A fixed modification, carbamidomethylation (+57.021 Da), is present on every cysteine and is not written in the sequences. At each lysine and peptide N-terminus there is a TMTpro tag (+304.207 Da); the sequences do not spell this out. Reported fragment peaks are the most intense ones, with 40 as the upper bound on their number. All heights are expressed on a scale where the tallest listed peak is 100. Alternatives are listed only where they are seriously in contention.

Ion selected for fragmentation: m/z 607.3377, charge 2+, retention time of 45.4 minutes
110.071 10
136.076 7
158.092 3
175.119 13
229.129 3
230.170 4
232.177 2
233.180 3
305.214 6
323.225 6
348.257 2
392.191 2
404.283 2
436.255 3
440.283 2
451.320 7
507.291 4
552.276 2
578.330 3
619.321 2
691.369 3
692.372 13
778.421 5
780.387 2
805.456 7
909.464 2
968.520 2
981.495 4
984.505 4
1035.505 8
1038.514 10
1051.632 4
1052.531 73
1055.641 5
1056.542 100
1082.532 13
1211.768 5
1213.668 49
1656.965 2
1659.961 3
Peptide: MAANLYAR (prob. 99%)
Elemental formula: C47[13C]7H89N13[15N]2O14S; Theoretical neutral mass: 1212.6610 Da; Mass error: -0.1 ppm; Bond coverage: 7 of 7; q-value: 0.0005; Protein's organism: Rattus norvegicus; Observed mass: 1212.661 Da; Residues the ladder does not order: none
Fragment annotation:
- y1, 175.119
- y7, 778.421
- b1, 436.255
- b2, 507.291
- b3, 578.330
- b4, 692.372
- b5, 805.456
- b6, 968.520
- y1-17, 158.092
- y2-17, 229.129
- y3-17, 392.191
- y5-17, 619.321
- parent, 1213.668
- imm Y, 136.076
- intact tag, 305.214

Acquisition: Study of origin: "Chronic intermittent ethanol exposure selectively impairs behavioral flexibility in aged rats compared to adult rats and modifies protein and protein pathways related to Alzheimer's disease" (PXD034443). Sample origin: Rattus norvegicus. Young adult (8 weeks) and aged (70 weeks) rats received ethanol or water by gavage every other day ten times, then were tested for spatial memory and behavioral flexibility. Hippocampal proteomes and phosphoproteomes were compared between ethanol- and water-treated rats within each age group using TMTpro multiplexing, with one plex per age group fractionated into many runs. Sample conditions: material: hippocampus; time: aged (70 weeks old at start); tmt mix: ethanol gavage and water gavage rats; fraction: 10. The proteins had been digested by trypsin. Data were collected on Q Exactive HF.